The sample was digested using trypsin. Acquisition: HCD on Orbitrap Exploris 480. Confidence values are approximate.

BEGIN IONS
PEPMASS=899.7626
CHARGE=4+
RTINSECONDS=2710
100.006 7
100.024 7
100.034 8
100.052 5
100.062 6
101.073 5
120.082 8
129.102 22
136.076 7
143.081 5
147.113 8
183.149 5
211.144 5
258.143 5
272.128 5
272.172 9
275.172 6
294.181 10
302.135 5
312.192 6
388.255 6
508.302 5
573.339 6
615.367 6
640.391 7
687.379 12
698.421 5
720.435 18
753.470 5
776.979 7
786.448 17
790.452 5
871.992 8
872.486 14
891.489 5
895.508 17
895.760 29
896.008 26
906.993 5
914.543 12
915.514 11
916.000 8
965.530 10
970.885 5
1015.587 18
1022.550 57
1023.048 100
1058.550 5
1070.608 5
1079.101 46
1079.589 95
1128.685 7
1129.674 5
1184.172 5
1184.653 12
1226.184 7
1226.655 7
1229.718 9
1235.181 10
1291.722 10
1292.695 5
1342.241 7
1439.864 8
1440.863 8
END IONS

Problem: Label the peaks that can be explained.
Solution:
y_1: 147.11
y_2: 275.17
y_3: 388.26
y_5: 573.34
y_6: 687.38
y_7: 786.45
y_8: 914.54
y_9: 1015.59
y_9 2+: 508.30
y_10: 1128.69
y_11: 1229.72
y_11 2+: 615.37
y_13: 1439.86
y_13 2+: 720.44
y_14 2+: 776.98
b_7: 753.47
b_12 2+: 640.39
b_15 2+: 790.45
b_16 2+: 871.99
b_17 2+: 915.51
b_19 2+: 1022.55
b_20 2+: 1079.10
b_22 2+: 1184.17
y_1-H2O: 129.10
y_2-NH3: 258.14
b_17-NH3 2+: 906.99
b_23-NH3 2+: 1226.18
parent-NH3 4+: 895.51
int LP-CO: 183.15
int LP: 211.14
int PLT-H2O: 294.18
int SVD: 302.14
int PLT: 312.19
Q immonium: 101.07
Y immonium: 136.08
b_16 2+ isotope: 872.49
parent-NH3 4+ isotope: 895.76
parent-NH3 4+ 2nd isotope: 896.01
b_19 2+ isotope: 1023.05
y_13 isotope: 1440.86

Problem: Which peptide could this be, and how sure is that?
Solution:
1. RAEVLAIVSALRDQGYSVDLPLTLTKVNGQLQK, 0.99